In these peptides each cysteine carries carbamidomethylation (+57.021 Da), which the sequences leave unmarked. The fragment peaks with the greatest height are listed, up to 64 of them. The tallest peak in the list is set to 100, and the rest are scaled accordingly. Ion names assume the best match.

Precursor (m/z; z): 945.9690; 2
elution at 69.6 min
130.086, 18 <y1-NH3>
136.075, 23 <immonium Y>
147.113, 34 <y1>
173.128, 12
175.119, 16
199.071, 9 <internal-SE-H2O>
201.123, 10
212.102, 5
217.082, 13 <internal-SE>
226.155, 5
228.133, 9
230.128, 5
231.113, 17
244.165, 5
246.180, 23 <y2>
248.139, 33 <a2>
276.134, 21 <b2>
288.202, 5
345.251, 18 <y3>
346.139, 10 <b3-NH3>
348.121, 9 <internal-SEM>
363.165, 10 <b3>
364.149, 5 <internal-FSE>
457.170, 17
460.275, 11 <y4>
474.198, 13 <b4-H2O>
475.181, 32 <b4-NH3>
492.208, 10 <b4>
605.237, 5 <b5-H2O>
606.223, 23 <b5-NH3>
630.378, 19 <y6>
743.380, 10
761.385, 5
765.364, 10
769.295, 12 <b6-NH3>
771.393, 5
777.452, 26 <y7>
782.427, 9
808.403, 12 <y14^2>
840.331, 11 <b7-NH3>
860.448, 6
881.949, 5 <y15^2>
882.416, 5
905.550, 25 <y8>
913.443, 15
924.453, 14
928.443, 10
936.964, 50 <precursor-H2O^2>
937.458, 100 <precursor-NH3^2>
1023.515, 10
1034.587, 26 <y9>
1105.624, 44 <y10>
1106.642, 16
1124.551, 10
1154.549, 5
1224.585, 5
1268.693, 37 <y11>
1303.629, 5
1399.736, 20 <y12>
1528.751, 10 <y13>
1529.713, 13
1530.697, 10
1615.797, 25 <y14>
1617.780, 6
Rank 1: QFSEMYAEKFGIDVVK (high, 99%)
Modified residues: none
Share of listed intensity explained: 73%
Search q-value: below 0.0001
Protein match: Tr-type G domain-containing protein (A0A7M7G7I0)
Measured neutral mass: 1889.923 Da
Order taken from the database: G11-I12

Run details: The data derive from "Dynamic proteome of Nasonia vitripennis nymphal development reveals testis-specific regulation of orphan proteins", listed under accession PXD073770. The sample derives from Nasonia vitripennis. Digest: trypsin. Note that the instrument was Q Exactive HF.